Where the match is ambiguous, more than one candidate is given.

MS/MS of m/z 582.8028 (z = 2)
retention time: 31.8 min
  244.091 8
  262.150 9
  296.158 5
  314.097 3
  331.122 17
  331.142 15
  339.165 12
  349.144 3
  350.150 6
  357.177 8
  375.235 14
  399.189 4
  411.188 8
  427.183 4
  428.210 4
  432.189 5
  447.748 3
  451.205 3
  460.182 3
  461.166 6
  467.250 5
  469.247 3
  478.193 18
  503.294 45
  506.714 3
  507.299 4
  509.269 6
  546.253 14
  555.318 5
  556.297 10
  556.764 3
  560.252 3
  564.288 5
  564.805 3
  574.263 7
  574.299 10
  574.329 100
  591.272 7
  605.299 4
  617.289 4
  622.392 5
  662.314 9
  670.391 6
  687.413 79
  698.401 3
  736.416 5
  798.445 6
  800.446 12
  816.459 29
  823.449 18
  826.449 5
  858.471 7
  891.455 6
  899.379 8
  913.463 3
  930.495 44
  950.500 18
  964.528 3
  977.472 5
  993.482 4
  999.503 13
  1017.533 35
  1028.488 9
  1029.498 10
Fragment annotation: 262.150: y2 | 375.235: y3 | 503.294: y4 | 574.329: y5 | 687.413: y6 | 816.459: y7 | 930.495: y8 | 1017.533: y9 | 509.269: y9²⁺ | 478.193: b4 | 591.272: b5 | 662.314: b6 | 670.391: y6-NH3 | 798.445: y7-H2O | 913.463: y8-NH3 | 331.142: b3-H2O | 460.182: b4-H2O | 461.166: b4-NH3 | 244.091: NE internal | 331.122: SNE internal | 339.165: NEL-H2O internal | 357.177: NEL internal
Top hit: FSNELAQLSR
Conf.: near certain, 99%
Chemical formula: C50H81N15O17 | Precursor error: -2.1 ppm | Matched intensity: 65% | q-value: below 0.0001 | Taxon: Caulobacter vibrioides | Observed mass: 1163.591 Da

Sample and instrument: The sample comes from Caulobacter vibrioides NA1000. Recorded for this sample: strain: NA1000; material: whole cells. Digestion: trypsin. Which instrument? timsTOF Pro.